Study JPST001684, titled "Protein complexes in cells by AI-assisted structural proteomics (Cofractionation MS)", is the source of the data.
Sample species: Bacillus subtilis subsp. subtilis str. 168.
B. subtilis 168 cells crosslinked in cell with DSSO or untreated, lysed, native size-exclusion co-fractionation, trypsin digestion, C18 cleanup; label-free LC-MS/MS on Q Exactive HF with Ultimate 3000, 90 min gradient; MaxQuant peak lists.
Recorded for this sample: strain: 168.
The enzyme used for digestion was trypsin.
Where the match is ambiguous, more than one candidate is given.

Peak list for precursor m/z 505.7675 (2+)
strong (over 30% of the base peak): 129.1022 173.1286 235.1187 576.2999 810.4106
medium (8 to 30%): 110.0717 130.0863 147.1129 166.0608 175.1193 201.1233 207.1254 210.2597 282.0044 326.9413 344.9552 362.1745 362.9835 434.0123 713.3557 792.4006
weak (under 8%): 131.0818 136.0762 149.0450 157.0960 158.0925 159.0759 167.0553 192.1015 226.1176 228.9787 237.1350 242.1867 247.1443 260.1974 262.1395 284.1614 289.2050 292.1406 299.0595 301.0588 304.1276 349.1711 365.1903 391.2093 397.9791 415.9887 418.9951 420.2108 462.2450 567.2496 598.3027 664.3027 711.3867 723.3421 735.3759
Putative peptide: SLPHGVASDK
How sure: 99%
PTMs: none
Molecular formula: C43H71N13O15
Matched intensity: 66%
Cleavages seen: 8 of 9
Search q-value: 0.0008
Species: Bacillus subtilis
Neutral mass: 1009.520 Da
Peptide ends: one end was not made by the enzyme
Stretches of unproven order: G5-V6
Ion assignments: {"110.0717": "imm(H)", "129.1022": "y1-18", "130.0863": "y1-17", "131.0818": "int. AS-28", "147.1129": "y1", "157.0960": "int. GV", "159.0759": "int. AS", "173.1286": "a2", "201.1233": "b2", "207.1254": "int. PH-28", "235.1187": "int. PH", "262.1395": "y2", "292.1406": "int. PHG", "349.1711": "y3", "365.1903": "int. HGVA", "391.2093": "int. PHGV", "420.2108": "y4", "462.2450": "y9^2", "576.2999": "y6", "713.3557": "y7", "792.4006": "y8-18", "810.4106": "y8"}